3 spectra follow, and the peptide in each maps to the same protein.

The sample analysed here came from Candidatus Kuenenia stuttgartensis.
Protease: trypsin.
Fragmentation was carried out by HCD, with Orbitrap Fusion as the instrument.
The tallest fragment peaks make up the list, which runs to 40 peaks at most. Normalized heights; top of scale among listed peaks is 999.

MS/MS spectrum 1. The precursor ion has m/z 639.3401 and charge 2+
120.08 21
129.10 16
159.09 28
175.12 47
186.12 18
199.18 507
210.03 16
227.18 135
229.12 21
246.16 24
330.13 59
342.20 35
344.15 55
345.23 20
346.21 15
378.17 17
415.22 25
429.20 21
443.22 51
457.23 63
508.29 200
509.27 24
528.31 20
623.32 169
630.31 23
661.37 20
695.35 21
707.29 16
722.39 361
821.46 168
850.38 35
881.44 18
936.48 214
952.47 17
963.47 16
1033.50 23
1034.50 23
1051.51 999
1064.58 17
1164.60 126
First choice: IIDDVVDYVAR
Confidence: secure
Fragment ions: {"1051.51": "y9", "199.18": "a2", "722.39": "y6", "936.48": "y8", "508.29": "y4", "623.32": "y5", "821.46": "y7", "227.18": "b2", "1164.60": "y10", "457.23": "b4", "330.13": "int(DDV)", "344.15": "int(IDD)", "443.22": "int(IDDV)", "175.12": "y1", "342.20": "b3", "246.16": "y2", "1034.50": "y9-H2O isotope", "1033.50": "y9-H2O", "229.12": "int(ID)", "429.20": "int(DDVV)", "345.23": "y3", "378.17": "int(VDY)"}

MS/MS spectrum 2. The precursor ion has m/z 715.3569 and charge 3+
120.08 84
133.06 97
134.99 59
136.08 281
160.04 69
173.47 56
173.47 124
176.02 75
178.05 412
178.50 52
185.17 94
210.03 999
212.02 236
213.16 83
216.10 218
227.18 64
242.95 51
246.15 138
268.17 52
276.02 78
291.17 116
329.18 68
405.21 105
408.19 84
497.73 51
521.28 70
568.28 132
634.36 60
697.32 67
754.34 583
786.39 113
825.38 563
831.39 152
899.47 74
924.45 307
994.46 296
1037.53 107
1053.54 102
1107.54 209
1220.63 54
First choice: SQLEEPFYLLVAGEYNSGK
Confidence: secure
Fragment ions: {"754.34": "y7", "825.38": "y8", "924.45": "y9", "994.46": "b8", "136.08": "imm. Y", "216.10": "b2", "1107.54": "b9", "831.39": "b7", "568.28": "y5", "291.17": "y3", "1037.53": "y10", "405.21": "y4", "185.17": "int(LV-CO)", "120.08": "imm. F", "408.19": "int(PFY)", "213.16": "int(LV)", "521.28": "int(PFYL)", "329.18": "b3", "697.32": "y6", "227.18": "int(LL)", "634.36": "int(PFYLL)", "1220.63": "b10"}

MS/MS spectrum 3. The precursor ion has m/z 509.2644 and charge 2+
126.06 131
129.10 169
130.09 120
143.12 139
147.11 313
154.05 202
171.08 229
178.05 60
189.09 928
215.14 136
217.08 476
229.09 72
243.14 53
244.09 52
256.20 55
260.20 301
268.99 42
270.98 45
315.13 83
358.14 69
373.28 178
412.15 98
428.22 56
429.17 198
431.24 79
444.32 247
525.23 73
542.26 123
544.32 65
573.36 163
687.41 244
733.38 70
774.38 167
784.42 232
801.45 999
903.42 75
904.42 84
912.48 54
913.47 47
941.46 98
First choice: SENNEALLK
Confidence: secure
Fragment ions: {"801.45": "y7", "189.09": "a2", "217.08": "b2", "147.11": "y1", "260.20": "y2", "444.32": "y4", "687.41": "y6", "784.42": "y7-NH3", "429.17": "int(NNEA)", "373.28": "y3", "129.10": "y1-H2O", "573.36": "y5", "130.09": "y1-NH3", "315.13": "int(NEA)", "229.09": "int(NN)", "358.14": "int(ENN)", "428.22": "int(NEAL)", "912.48": "y8-H2O", "244.09": "int(EN)", "913.47": "y8-NH3"}

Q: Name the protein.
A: Conserved hypopethical protein (KsCSTR_15790, Q1Q1P4, Kuenenia stuttgartiensis).

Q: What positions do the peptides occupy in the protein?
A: SQLEEPFYLLVAGEYNSGK (45-63), SENNEALLK (225-233), IIDDVVDYVAR (370-380).

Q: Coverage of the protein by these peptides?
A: Sequence coverage is 7% (39 of 581 residues).